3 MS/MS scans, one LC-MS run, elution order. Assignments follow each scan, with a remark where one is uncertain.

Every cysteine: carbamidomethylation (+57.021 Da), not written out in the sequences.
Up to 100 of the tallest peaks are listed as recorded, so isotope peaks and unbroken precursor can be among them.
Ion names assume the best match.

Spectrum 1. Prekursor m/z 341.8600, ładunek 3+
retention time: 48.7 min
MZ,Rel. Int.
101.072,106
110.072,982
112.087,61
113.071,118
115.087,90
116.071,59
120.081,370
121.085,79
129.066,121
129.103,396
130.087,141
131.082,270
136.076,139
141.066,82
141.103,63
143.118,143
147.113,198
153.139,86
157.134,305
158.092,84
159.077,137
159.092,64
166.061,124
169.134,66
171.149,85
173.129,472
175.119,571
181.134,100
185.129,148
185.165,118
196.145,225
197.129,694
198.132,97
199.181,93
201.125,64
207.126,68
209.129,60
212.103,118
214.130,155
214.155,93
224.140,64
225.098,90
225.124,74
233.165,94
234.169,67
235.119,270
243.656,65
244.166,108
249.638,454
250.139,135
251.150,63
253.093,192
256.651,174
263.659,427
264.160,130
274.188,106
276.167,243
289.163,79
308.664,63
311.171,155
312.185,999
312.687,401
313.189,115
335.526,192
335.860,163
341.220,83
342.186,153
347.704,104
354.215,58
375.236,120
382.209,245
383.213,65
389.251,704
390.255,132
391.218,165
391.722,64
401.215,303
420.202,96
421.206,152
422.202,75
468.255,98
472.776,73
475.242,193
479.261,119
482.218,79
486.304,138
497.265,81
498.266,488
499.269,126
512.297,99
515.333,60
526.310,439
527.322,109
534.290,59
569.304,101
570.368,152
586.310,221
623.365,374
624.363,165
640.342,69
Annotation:
175.12,y1 +R
276.17,y2 +T
389.25,y3 +I
526.31,y4 +H
263.66,y4 2+
623.37,y5 +P
312.19,y5 2+
347.70,y6 2+ +A
391.22,y7 2+ +S
158.09,y1-NH3
224.14,b2-H2O
225.12,b2-NH3
311.17,b3-H2O
382.21,b4-H2O
479.26,b5-H2O
308.66,b6-H2O 2+
101.07,a1
214.16,a2
335.53,prec-H2O 3+
110.07,H immonium
112.09,R-NH3 immonium
264.16,y4 2+ isotope
312.69,y5 2+ isotope
313.19,y5 2+ 2nd isotope
335.86,prec-H2O 3+ isotope
383.21,b4-H2O isotope
390.26,y3 isotope
391.72,y7 2+ isotope
624.36,y5 isotope
Best match: QLSAPHITR via the M+1 peak
Conf.: fairly high
Mods: none
From protein: Protein FAM83G (FAM83G, A6ND36)
Residues whose order the peaks leave open: Q1-L2

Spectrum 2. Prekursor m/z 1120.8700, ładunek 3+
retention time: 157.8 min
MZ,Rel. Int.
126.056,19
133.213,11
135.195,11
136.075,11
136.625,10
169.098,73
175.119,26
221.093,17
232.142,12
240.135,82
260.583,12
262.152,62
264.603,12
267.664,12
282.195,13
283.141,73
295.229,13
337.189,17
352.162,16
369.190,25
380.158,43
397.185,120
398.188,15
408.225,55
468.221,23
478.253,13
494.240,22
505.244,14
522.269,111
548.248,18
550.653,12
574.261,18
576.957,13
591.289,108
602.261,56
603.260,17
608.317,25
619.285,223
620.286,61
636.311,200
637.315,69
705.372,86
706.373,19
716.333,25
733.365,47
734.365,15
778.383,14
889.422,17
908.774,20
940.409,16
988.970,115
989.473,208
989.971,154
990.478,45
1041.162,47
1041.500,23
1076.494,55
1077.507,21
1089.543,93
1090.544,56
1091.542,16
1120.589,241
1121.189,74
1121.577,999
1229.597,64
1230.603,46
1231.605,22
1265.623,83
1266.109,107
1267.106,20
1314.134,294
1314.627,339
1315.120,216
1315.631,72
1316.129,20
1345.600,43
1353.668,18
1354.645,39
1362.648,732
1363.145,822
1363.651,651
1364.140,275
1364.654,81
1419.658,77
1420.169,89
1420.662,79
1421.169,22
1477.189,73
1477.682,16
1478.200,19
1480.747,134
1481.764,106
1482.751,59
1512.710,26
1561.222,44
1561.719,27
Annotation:
175.12,y1 +R
262.15,y2 +S
1314.13,y24 2+
1362.65,y25 2+ +P
169.10,b2 +PA
240.14,b3 +A
337.19,b4 +P
408.23,b5 +A
522.27,b6 +N
636.31,b7 +N
733.37,b8 +P
505.24,b6-NH3
619.29,b7-NH3
716.33,b8-NH3
608.32,a7
705.37,a8
283.14,PAN internal
397.19,PANN internal
494.24,PANNP internal
591.29,PANNPP internal
398.19,PANN internal isotope
620.29,b7-NH3 isotope
637.32,b7 isotope
706.37,a8 isotope
734.37,b8 isotope
1314.63,y24 2+ isotope
1315.12,y24 2+ 2nd isotope
1315.63,y24 2+ 3rd isotope
1363.15,y25 2+ isotope
1363.65,y25 2+ 2nd isotope
Best match: PAAPANNPPPPSLMSTTQSRPPWMNSGPSESR via the M+1 peak
Conf.: medium
Other possibilities: PAAPANNPPPPSLMSTTQSRPPWMN[+0.9840]SGPSESR (very low)
Either deamidation, or the instrument picked a heavier isotope.
From protein: Splicing factor 1 (SF1, Q15637)

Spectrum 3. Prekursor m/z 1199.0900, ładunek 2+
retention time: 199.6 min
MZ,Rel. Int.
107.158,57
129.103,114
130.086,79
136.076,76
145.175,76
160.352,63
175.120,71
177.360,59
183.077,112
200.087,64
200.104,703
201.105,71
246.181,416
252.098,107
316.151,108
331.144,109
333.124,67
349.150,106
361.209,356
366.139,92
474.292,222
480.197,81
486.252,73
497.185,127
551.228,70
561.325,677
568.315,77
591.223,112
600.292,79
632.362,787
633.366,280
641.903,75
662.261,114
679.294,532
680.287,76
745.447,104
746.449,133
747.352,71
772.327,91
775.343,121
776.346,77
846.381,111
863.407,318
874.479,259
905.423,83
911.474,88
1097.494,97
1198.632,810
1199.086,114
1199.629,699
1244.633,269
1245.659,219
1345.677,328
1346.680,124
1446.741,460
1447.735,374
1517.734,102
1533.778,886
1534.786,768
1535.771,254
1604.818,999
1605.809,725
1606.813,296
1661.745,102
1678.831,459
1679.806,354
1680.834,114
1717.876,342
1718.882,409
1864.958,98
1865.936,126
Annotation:
246.18,y2 +VK
361.21,y3 +D
474.29,y4 +L
561.33,y5 +S
632.36,y6 +A
745.45,y7 +I
874.48,y8 +E
1244.63,y11 +NQQ
1345.68,y12 +T
1446.74,y13 +T
1533.78,y14 +S
1604.82,y15 +A
1717.88,y16 +L
1864.96,y17 +F
200.10,b2 +AQ
331.14,b3 +M
679.29,b6 +SNF
863.41,b8 +LA
129.10,y1-H2O
130.09,y1-NH3
183.08,b2-NH3
662.26,b6-NH3
775.34,b7-NH3
846.38,b8-NH3
316.15,SLD internal
333.12,MSN internal
349.15,SNF internal
201.11,b2 isotope
633.37,y6 isotope
746.45,y7 isotope
776.35,b7-NH3 isotope
1346.68,y12 isotope
1447.74,y13 isotope
1534.79,y14 isotope
1605.81,y15 isotope
1606.81,y15 2nd isotope
1718.88,y16 isotope
Best match: AQMSNFLASTTNQQEIASLDVK via the M+1 peak
Conf.: fairly high
Mods: none
From protein: SWI/SNF-related matrix-associated actin-dependent regulator of chromatin subfamily D member 2 (SMARCD2, Q92925)
Residues whose order the peaks leave open: A1-Q2, S4-N5, N12-Q14, V21-K22

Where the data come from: This one is from Homo sapiens. Sample details: strain: HMEC; material: cell line. Protease for the digest: trypsin. Which fragmentation method? HCD.